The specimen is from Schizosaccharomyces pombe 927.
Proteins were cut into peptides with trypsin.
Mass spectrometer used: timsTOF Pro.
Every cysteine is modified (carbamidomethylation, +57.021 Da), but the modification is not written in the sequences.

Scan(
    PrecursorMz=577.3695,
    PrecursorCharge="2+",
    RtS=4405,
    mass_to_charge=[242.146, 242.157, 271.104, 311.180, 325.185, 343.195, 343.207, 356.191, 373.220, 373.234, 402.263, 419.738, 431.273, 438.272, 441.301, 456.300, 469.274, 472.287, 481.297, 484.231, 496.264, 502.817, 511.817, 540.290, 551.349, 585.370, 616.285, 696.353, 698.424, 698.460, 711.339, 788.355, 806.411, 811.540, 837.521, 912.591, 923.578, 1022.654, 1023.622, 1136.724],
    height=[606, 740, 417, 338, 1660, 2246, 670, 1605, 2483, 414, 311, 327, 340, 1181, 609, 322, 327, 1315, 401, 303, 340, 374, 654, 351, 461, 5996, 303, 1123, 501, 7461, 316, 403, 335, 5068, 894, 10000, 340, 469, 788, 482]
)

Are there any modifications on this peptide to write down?
Nope.

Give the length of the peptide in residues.
The peptide has 10 residues.

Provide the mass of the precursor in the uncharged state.
Result 1152.724 Da; calc: (m/z − 1.00728) × 2.

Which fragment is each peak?
373.220 = y3 +PTR, 472.287 = y4 +V, 585.370 = y5 +L, 698.460 = y6 +I, 811.540 = y7 +L, 912.591 = y8 +T, 242.146 = b2 +IQ, 343.195 = b3 +T, 356.191 = y3-NH3, 1022.654 = y9-H2O, 1023.622 = y9-NH3, 511.817 = y9-H2O²⁺, 325.185 = b3-H2O, 438.272 = b4-H2O, 551.349 = b5-H2O

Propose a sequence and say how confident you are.
#1 IQTLILVPTR	99%

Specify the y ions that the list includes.
y3, y4, y5, y6, y7 and y8.

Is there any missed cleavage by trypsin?
Missed sites: 0.

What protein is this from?
Putative ATP-dependent RNA helicase ste13 (ste13, Q09181), residues 113 to 122.

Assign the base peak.
At m/z 912.591: y8, corresponding to the last 8 residues (TLILVPTR), charge 1+.